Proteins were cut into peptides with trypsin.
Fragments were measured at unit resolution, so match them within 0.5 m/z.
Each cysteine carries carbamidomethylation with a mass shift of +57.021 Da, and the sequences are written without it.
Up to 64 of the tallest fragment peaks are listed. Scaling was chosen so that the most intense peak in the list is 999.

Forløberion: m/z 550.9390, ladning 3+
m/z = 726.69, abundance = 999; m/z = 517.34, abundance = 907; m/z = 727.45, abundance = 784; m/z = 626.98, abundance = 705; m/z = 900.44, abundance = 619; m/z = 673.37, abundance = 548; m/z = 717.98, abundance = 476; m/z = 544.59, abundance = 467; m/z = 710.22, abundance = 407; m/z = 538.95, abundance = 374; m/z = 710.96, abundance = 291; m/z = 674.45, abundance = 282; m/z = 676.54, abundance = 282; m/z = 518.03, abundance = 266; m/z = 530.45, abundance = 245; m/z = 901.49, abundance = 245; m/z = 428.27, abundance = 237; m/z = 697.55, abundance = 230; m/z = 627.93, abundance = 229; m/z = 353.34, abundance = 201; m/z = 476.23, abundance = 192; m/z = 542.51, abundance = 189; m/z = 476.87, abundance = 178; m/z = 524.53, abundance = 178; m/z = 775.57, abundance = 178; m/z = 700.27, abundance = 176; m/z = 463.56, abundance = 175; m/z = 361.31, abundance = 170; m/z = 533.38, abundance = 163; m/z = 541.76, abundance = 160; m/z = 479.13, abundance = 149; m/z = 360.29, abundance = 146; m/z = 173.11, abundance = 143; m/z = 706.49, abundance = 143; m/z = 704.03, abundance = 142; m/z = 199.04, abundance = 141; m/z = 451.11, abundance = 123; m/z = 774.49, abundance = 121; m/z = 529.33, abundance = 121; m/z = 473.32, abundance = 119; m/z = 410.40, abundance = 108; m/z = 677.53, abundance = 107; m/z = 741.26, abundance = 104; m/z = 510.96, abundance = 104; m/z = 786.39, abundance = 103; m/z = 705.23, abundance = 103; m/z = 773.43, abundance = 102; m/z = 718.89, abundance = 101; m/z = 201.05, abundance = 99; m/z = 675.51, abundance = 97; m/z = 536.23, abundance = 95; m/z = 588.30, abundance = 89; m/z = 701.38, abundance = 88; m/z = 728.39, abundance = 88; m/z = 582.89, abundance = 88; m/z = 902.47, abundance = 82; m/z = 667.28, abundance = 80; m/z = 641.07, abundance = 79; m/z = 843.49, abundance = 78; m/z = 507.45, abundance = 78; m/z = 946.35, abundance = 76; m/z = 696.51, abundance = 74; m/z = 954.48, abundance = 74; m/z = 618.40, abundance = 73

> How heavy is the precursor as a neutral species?
1649.795 Da, found by subtracting 1.00728 from the m/z and multiplying the difference by 3.

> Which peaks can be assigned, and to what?
m/z 618.40: y5
m/z 353.34: y6²⁺
m/z 476.23: y8²⁺
m/z 626.98: y10²⁺
m/z 676.54: y11²⁺
m/z 726.69: y12²⁺
m/z 775.57: y13²⁺
m/z 199.04: b2
m/z 700.27: b6
m/z 946.35: b8
m/z 517.34: b9²⁺
m/z 717.98: y12-H2O²⁺
m/z 701.38: b6 M+1

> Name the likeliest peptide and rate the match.
TPTVWDMDSETIKK, 99%

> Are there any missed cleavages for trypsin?
Yes, 1; the enzyme did not cut after K13.

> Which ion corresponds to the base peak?
m/z 726.69 is labelled y12²⁺, which refers to the last 12 residues (TVWDMDSETIKK), charge 2+.

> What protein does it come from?
Large ribosomal subunit protein uL30m (A0A8W8LCD5), residues 174 to 187 (not unique: other genes encoding it, 2).

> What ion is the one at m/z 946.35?
The peak at m/z 946.35 comes from b8, that is, the first 8 residues (TPTVWDMD), charge 1+.